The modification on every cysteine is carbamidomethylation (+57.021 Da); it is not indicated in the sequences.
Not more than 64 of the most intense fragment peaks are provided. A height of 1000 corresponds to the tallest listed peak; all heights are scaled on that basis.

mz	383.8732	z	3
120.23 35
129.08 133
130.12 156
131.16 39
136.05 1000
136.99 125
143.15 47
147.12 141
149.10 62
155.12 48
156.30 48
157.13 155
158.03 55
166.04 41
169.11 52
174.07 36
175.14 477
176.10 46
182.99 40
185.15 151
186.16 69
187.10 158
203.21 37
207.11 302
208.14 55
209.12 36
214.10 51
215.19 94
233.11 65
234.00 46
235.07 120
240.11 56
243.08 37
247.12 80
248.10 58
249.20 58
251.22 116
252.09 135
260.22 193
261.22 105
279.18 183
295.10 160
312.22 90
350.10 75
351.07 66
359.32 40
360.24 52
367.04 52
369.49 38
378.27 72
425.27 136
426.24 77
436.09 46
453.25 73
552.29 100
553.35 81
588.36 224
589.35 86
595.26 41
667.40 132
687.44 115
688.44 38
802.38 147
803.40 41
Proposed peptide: LAYDVYIHR
Estimated confidence: 99%
Modified residues: none
Molecular formula: C54H80N14O14
Precursor error: -0.1 ppm
Share of listed intensity explained: 41%
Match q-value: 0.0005
Species: Mycolicibacterium smegmatis
Ion assignments:
136.05: imm Y
157.13: a2 or y1-H2O
175.14: y1
185.15: b2
295.10: y4(2+) or y2-NH3
312.22: y2
425.27: y3
588.36: y4
589.35: y4 13C
687.44: y5
688.44: y5 13C
802.38: y6
803.40: y6 13C

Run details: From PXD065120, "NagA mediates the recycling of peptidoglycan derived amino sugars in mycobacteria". Derived from Mycolicibacterium smegmatis. Recorded for this sample: material: whole cells; medium: Middlebrook 7H9; time: mid-exponential phase (OD600 0.8); genotype: nagA deletion mutant. Peptides were produced with trypsin as the protease. Which instrument? Orbitrap Fusion. The fragment scans are low resolution (about ±0.5 m/z).